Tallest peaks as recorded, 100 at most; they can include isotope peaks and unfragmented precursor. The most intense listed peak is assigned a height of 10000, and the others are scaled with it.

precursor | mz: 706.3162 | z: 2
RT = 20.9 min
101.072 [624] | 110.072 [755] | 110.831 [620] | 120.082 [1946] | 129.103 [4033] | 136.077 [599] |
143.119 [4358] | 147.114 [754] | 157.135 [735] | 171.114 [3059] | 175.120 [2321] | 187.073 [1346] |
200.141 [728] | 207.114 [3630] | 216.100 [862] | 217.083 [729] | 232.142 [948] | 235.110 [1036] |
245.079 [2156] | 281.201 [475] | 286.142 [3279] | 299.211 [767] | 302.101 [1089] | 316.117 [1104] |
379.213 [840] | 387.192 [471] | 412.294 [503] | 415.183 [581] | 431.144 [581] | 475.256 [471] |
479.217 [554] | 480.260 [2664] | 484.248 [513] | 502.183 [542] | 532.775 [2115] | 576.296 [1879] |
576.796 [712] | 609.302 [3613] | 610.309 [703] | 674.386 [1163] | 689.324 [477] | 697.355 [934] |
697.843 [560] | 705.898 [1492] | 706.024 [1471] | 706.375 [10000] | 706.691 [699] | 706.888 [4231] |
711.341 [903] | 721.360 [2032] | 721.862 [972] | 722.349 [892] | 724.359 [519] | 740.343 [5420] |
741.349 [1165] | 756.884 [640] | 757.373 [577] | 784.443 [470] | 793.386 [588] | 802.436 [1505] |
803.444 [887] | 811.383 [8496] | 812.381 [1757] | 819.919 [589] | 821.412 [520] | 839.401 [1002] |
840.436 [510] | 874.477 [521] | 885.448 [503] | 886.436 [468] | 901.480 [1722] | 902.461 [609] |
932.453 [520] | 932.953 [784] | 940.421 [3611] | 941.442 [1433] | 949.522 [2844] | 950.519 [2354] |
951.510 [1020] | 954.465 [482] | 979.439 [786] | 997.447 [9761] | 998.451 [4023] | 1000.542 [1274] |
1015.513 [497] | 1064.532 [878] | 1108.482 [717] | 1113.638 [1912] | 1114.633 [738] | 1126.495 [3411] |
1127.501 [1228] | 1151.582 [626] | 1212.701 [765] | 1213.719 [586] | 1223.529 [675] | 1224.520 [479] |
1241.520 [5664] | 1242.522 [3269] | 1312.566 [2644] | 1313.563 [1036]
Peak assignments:
175.120,y1 +R
232.142,y2 +G
379.213,y3 +F
480.260,y4 +T
609.302,y5 +E
740.343,y6 +M
811.383,y7 +A
940.421,y8 +E
997.447,y9 +G
1126.495,y10 +E
1241.520,y11 +D
1312.566,y12 +A
171.114,b2 +VA
286.142,b3 +D
415.183,b4 +E
979.439,y9-H2O
1108.482,y10-H2O
143.119,a2
387.192,a4
187.073,int AD
217.083,int DE-CO
245.079,int DE
302.101,int DEG
316.117,int ADE
431.144,int DEGE
120.082,imm F
610.309,y5 isotope
741.349,y6 isotope
812.381,y7 isotope
998.451,y9 isotope
1127.501,y10 isotope
1242.522,y11 isotope
1313.563,y12 isotope
ID: VADEGEAMETFGR, 0.99
Modified residues: none | Elemental formula: C58H90N16O23S | Mass error: +6.6 ppm | Bonds covered: 12 of 12 | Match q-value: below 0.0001 | Taxon: Acididesulfobacillus acetoxydans

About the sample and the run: The sample was prepared from Acididesulfobacillus acetoxydans. Conditions of this sample: strain: DSM 29876; material: cells; medium: anoxic basal medium with glycerol and yeast extract; time: mid-exponential phase; treatment: nitrate as electron acceptor (20 mM nitrate). Digestion enzyme: trypsin. Mass spectrometer: Orbitrap Exploris 480. Fragmentation method: HCD.